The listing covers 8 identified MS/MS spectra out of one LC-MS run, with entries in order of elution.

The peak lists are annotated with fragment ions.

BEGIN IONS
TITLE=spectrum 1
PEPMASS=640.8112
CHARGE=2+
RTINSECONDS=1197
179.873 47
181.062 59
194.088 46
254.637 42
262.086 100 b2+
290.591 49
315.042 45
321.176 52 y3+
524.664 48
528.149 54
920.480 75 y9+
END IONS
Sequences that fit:
* NM[+15.9949]VASINDVSSK (90%)
PTMs: oxidation on M2; Bond coverage: 3 of 11; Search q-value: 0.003

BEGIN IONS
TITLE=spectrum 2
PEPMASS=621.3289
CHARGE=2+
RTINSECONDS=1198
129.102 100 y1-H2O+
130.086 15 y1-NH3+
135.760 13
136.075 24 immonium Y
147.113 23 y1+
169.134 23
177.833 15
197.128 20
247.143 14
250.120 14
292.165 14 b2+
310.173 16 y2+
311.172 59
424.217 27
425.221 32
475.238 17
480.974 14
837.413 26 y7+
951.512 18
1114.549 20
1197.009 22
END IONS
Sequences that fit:
* KYINNEGLYK (90%)
PTMs: none; Bond coverage: 4 of 9; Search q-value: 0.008

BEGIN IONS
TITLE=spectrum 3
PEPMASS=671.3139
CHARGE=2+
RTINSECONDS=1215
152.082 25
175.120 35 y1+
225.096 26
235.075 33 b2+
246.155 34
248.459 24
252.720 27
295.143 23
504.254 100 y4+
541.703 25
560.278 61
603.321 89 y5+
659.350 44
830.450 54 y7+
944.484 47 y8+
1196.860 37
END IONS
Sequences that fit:
* M[+15.9949]SYNNIVTNNR (99%)
PTMs: oxidation on M1; Bond coverage: 6 of 10; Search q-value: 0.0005

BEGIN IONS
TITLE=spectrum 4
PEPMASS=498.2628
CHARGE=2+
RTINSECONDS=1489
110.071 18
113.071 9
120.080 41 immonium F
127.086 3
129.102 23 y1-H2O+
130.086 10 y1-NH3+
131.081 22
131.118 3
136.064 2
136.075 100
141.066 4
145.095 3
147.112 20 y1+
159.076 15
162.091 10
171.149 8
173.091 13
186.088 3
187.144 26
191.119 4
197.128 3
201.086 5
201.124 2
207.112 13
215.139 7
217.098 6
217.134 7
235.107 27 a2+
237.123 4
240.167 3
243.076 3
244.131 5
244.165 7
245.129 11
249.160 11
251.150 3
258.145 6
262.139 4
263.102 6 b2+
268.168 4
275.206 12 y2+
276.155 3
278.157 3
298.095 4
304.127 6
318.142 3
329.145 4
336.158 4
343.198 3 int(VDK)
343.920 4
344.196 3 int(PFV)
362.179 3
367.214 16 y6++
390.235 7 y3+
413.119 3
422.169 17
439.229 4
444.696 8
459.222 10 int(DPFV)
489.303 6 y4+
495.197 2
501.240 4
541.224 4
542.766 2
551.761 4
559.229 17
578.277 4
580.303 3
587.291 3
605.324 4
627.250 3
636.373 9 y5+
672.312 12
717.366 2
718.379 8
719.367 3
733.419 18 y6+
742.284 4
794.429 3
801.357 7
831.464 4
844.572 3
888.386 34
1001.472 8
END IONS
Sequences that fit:
* FDPFVDKK (99%)
PTMs: none; Bond coverage: 6 of 7; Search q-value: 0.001

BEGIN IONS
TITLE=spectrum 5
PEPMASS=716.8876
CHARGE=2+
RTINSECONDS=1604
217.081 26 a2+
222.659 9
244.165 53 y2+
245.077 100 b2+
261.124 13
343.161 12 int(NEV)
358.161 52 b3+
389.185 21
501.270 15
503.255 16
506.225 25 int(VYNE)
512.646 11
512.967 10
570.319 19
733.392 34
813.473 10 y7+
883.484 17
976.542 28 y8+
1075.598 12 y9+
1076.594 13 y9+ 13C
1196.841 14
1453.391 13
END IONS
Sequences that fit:
* DEIVYNEVKVPK (90%)
PTMs: none; Bond coverage: 5 of 11; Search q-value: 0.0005

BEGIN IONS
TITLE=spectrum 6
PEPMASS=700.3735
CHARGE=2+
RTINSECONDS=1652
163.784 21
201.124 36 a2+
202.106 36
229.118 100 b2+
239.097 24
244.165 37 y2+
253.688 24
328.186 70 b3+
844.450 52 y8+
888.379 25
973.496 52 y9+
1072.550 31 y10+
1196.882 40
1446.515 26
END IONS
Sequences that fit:
* LDVVEGTTNNLPK (90%)
PTMs: none; Bond coverage: 5 of 12; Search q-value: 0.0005

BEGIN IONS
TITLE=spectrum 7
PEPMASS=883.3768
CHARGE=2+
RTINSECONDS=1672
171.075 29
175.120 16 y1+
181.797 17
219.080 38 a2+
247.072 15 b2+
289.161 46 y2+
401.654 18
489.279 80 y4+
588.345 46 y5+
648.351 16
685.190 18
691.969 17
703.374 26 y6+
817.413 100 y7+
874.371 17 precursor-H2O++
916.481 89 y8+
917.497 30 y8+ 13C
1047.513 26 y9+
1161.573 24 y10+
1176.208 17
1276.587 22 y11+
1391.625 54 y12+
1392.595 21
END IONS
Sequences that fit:
* DMQDDNMVNDVSINR (99%)
PTMs: none; Bond coverage: 12 of 14; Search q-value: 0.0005

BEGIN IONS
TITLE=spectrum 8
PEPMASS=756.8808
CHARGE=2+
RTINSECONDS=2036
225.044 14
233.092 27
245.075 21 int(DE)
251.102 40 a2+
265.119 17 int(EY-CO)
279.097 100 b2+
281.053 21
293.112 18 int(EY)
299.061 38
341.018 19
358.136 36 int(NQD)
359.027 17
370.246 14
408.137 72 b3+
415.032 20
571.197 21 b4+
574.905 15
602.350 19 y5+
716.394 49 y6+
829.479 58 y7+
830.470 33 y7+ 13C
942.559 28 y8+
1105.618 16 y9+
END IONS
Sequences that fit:
* YDEYIINQDVLK (99%)
PTMs: none; Bond coverage: 6 of 11; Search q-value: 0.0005

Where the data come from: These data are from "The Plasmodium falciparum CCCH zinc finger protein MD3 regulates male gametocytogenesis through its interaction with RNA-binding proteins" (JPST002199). Recorded for this sample: organism: Plasmodium falciparum. Enzymatic digestion was performed using trypsin. Fragmented by HCD.